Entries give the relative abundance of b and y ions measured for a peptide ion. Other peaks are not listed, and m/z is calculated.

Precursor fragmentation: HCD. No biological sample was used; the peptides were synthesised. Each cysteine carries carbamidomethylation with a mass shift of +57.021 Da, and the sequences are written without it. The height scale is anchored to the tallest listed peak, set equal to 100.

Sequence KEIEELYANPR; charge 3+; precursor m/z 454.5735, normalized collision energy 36
x = 175.119; rel_int = 16; id = y(1)
x = 258.145; rel_int = 9; id = b(2)
x = 272.172; rel_int = 33; id = y(2)
x = 371.229; rel_int = 12; id = b(3)
x = 386.215; rel_int = 27; id = y(3)
x = 457.252; rel_int = 100; id = y(4)
x = 500.271; rel_int = 10; id = b(4)
x = 594.301; rel_int = 2; id = b(10)++
x = 620.315; rel_int = 69; id = y(5)
x = 629.314; rel_int = 23; id = b(5)
x = 733.399; rel_int = 6; id = y(6)
x = 742.398; rel_int = 12; id = b(6)
x = 905.461; rel_int = 1; id = b(7)

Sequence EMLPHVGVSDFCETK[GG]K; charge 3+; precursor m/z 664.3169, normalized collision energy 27
x = 147.113; rel_int = 32; id = y(1)
x = 261.090; rel_int = 19; id = b(2)
x = 389.251; rel_int = 15; id = y(2)
x = 390.189; rel_int = 20; id = y(5)++
x = 463.724; rel_int = 22; id = y(6)++
x = 490.298; rel_int = 32; id = y(3)
x = 521.237; rel_int = 7; id = y(7)++
x = 564.753; rel_int = 7; id = y(8)++
x = 608.286; rel_int = 4; id = b(5)
x = 619.341; rel_int = 41; id = y(4)
x = 692.332; rel_int = 21; id = y(11)++
x = 760.862; rel_int = 15; id = y(12)++
x = 779.372; rel_int = 69; id = y(5)
x = 809.388; rel_int = 100; id = y(13)++
x = 863.444; rel_int = 12; id = b(8)
x = 865.930; rel_int = 39; id = y(14)++
x = 926.440; rel_int = 17; id = y(6)
x = 931.450; rel_int = 9; id = y(15)++
x = 1041.467; rel_int = 8; id = y(7)
x = 1065.503; rel_int = 17; id = b(10)
x = 1128.499; rel_int = 14; id = y(8)
x = 1212.572; rel_int = 9; id = b(11)
x = 1284.589; rel_int = 7; id = y(10)

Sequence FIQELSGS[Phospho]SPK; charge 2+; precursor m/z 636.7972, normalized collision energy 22
x = 244.166; rel_int = 12; id = y(2)
x = 261.160; rel_int = 69; id = b(2)
x = 331.198; rel_int = 11; id = y(3)
x = 389.218; rel_int = 51; id = b(3)
x = 506.721; rel_int = 100; id = y(9)++
x = 518.261; rel_int = 47; id = b(4)
x = 555.217; rel_int = 23; id = y(5)
x = 563.263; rel_int = 17; id = y(10)++
x = 631.345; rel_int = 40; id = b(5)
x = 642.249; rel_int = 80; id = y(6)
x = 718.377; rel_int = 22; id = b(6)
x = 755.333; rel_int = 50; id = y(7)
x = 884.376; rel_int = 57; id = y(8)
x = 1012.435; rel_int = 44; id = y(9)

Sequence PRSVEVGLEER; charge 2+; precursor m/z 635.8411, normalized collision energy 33
x = 175.119; rel_int = 80; id = y(1)
x = 254.161; rel_int = 40; id = b(2)
x = 304.162; rel_int = 100; id = y(2)
x = 569.304; rel_int = 20; id = b(5)
x = 587.315; rel_int = 10; id = y(10)++
x = 603.310; rel_int = 20; id = y(5)
x = 702.378; rel_int = 30; id = y(6)
x = 725.394; rel_int = 20; id = b(7)
x = 831.421; rel_int = 20; id = y(7)
x = 838.478; rel_int = 20; id = b(8)
x = 930.489; rel_int = 20; id = y(8)
x = 967.521; rel_int = 80; id = b(9)
x = 1017.521; rel_int = 80; id = y(9)
x = 1096.563; rel_int = 30; id = b(10)

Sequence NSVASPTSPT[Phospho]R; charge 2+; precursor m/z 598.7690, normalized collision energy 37
x = 175.119; rel_int = 43; id = y(1)
x = 202.082; rel_int = 100; id = b(2)
x = 301.151; rel_int = 94; id = b(3)
x = 372.188; rel_int = 12; id = b(4)
x = 459.220; rel_int = 9; id = b(5)
x = 738.318; rel_int = 40; id = y(6)
x = 825.350; rel_int = 34; id = y(7)
x = 896.387; rel_int = 47; id = y(8)
x = 995.456; rel_int = 13; id = y(9)

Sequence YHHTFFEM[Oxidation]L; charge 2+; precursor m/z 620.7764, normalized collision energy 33
x = 132.102; rel_int = 17; id = y(1)
x = 279.137; rel_int = 65; id = y(2)
x = 301.130; rel_int = 100; id = b(2)
x = 343.656; rel_int = 12; id = b(5)++
x = 408.180; rel_int = 14; id = y(3)
x = 417.190; rel_int = 33; id = b(6)++
x = 438.188; rel_int = 49; id = b(3)
x = 481.711; rel_int = 53; id = b(7)++
x = 539.236; rel_int = 26; id = b(4)
x = 555.229; rel_int = 15; id = b(8)++
x = 686.305; rel_int = 44; id = b(5)
x = 833.373; rel_int = 49; id = b(6)
x = 940.423; rel_int = 9; id = y(7)
x = 962.416; rel_int = 71; id = b(7)
x = 1109.451; rel_int = 8; id = b(8)

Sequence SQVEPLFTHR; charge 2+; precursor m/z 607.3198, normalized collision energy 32
x = 175.119; rel_int = 9; id = y(1)
x = 216.098; rel_int = 89; id = b(2)
x = 312.178; rel_int = 3; id = y(2)
x = 315.166; rel_int = 24; id = b(3)
x = 385.719; rel_int = 13; id = y(6)++
x = 413.226; rel_int = 7; id = y(3)
x = 444.209; rel_int = 5; id = b(4)
x = 499.775; rel_int = 2; id = y(8)++
x = 560.294; rel_int = 8; id = y(4)
x = 673.378; rel_int = 4; id = y(5)
x = 770.431; rel_int = 100; id = y(6)
x = 899.473; rel_int = 38; id = y(7)
x = 998.542; rel_int = 42; id = y(8)

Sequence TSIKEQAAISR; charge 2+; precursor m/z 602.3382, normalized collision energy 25
x = 175.119; rel_int = 7; id = y(1)
x = 189.087; rel_int = 14; id = b(2)
x = 262.151; rel_int = 15; id = y(2)
x = 302.171; rel_int = 7; id = b(3)
x = 375.235; rel_int = 10; id = y(3)
x = 430.266; rel_int = 10; id = b(4)
x = 446.272; rel_int = 16; id = y(4)
x = 451.756; rel_int = 77; id = y(8)++
x = 508.298; rel_int = 76; id = y(9)++
x = 517.309; rel_int = 25; id = y(5)
x = 551.814; rel_int = 27; id = y(10)++
x = 559.309; rel_int = 22; id = b(5)
x = 645.368; rel_int = 49; id = y(6)
x = 687.367; rel_int = 10; id = b(6)
x = 758.404; rel_int = 6; id = b(7)
x = 774.410; rel_int = 100; id = y(7)
x = 829.441; rel_int = 5; id = b(8)
x = 902.505; rel_int = 44; id = y(8)
x = 942.525; rel_int = 7; id = b(9)
x = 1015.589; rel_int = 8; id = y(9)
x = 1029.557; rel_int = 2; id = b(10)

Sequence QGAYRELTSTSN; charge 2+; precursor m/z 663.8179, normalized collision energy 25
x = 133.061; rel_int = 76; id = y(1)
x = 186.087; rel_int = 13; id = b(2)
x = 220.093; rel_int = 100; id = y(2)
x = 257.124; rel_int = 13; id = b(3)
x = 321.140; rel_int = 27; id = y(3)
x = 408.173; rel_int = 30; id = y(4)
x = 509.220; rel_int = 13; id = y(5)
x = 554.275; rel_int = 11; id = b(10)++
x = 571.278; rel_int = 17; id = y(10)++
x = 597.791; rel_int = 18; id = b(11)++
x = 818.416; rel_int = 28; id = b(7)
x = 919.463; rel_int = 22; id = b(8)
x = 1006.495; rel_int = 26; id = b(9)
x = 1107.543; rel_int = 43; id = b(10)
x = 1194.575; rel_int = 22; id = b(11)

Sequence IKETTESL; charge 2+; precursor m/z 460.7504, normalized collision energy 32
x = 132.102; rel_int = 99; id = y(1)
x = 219.134; rel_int = 100; id = y(2)
x = 242.186; rel_int = 15; id = b(2)
x = 348.177; rel_int = 1; id = y(3)
x = 351.687; rel_int = 1; id = b(6)++
x = 371.229; rel_int = 13; id = b(3)
x = 395.203; rel_int = 3; id = b(7)++
x = 449.224; rel_int = 2; id = y(4)
x = 472.277; rel_int = 7; id = b(4)
x = 550.272; rel_int = 1; id = y(5)
x = 573.324; rel_int = 8; id = b(5)
x = 702.367; rel_int = 15; id = b(6)
x = 789.399; rel_int = 22; id = b(7)
x = 807.409; rel_int = 25; id = y(7)

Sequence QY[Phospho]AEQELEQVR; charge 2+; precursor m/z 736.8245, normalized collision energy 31
x = 175.119; rel_int = 68; id = y(1)
x = 274.187; rel_int = 19; id = y(2)
x = 372.096; rel_int = 47; id = b(2)
x = 402.246; rel_int = 48; id = y(3)
x = 531.289; rel_int = 65; id = y(4)
x = 644.373; rel_int = 78; id = y(5)
x = 773.415; rel_int = 96; id = y(6)
x = 901.474; rel_int = 100; id = y(7)
x = 1030.516; rel_int = 21; id = y(8)
x = 1101.553; rel_int = 99; id = y(9)